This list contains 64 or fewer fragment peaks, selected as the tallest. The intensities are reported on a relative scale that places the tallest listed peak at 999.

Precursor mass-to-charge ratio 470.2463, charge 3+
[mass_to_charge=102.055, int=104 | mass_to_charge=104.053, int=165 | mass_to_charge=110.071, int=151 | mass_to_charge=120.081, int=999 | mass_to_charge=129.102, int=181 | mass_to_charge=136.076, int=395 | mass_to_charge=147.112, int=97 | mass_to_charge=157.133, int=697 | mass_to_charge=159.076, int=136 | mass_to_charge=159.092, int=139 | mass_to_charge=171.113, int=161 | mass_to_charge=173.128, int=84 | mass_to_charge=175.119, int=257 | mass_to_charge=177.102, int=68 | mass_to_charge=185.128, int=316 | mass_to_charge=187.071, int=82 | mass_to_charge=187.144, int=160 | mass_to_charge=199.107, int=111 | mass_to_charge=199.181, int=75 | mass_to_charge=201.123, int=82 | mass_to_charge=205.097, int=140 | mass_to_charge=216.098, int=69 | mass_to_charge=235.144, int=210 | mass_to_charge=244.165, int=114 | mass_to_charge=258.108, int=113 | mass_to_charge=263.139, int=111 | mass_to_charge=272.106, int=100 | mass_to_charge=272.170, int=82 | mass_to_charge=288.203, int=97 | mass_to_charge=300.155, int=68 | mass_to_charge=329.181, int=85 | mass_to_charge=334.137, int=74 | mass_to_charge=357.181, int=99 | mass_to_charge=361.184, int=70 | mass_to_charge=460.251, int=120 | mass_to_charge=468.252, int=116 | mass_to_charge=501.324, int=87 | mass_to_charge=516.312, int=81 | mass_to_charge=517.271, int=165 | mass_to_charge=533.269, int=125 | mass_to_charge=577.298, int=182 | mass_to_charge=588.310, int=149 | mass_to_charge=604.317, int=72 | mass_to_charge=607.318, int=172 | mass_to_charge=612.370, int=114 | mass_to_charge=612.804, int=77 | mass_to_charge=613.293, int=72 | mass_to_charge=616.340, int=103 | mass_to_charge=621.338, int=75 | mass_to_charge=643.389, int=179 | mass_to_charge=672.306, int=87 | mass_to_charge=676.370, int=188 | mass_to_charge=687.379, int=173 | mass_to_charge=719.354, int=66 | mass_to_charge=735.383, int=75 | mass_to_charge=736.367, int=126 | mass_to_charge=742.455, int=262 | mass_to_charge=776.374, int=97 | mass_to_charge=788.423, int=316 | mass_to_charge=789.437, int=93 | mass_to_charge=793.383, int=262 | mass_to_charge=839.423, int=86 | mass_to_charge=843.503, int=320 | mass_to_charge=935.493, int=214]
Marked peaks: imm(M) = 104.053, imm(F) = 120.081, a2 = 157.133, y1 = 175.119, b2 = 185.128, y2 = 272.170, y8 2+ = 468.252, y11 2+ = 612.804, y5 = 616.340, y6 = 687.379, y7 = 788.423, b8 = 793.383, y8 = 935.493
Best candidate: ALASMFTADTKPR, secure
Molecular formula: C61H101N17O19S; Theoretical neutral mass: 1407.7180 Da; Precursor error: -0.7 ppm; Share of listed intensity explained: 37%; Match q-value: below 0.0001; Observed mass: 1407.717 Da; Stretches of unproven order: A1-L2, A3-M5, D9-K11

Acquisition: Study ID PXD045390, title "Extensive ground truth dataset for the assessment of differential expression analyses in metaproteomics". Enzyme used for proteolysis: trypsin. MS instrument: Orbitrap Exploris 480 | fragmentation: HCD.